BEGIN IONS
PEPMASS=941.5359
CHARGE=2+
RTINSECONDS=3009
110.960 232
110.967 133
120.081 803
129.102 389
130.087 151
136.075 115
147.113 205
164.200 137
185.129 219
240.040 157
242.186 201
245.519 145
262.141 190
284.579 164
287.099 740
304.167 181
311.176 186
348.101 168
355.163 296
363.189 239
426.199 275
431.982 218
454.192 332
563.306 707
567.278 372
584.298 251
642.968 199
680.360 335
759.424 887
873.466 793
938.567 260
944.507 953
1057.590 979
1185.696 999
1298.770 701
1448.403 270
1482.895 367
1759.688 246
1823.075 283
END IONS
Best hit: GNDIALLKLANPVSLTDK
Probability: 99%
Next best: n/a
Elemental formula: C83H144N22O27
Calculated monoisotopic mass: 1881.0571 Da
Backbone bonds with an ion: 12 of 17
Measured neutral mass: 1881.057 Da
Order taken from the database: G1-D3, A5-L6, P12-V13, S14-L15
Annotated peaks: y(1)-H2O = 129.102, y(1)-NH3 = 130.087, y(1) = 147.113, IA internal = 185.129, LK internal = 242.186, y(2) = 262.141, b(3) = 287.099, y(3) = 363.189, b(5)-NH3 = 454.192, y(5) = 563.306, b(6)-NH3 = 567.278, b(6) = 584.298, b(7)-NH3 = 680.360, y(7) = 759.424, y(8) = 873.466, b(9) = 938.567, y(9) = 944.507, y(10) = 1057.590, y(11) = 1185.696, y(12) = 1298.770, y(14) = 1482.895

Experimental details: Sample source (organism): Homo sapiens. The proteins underwent trypsin digestion. MS/MS fragmentation: HCD.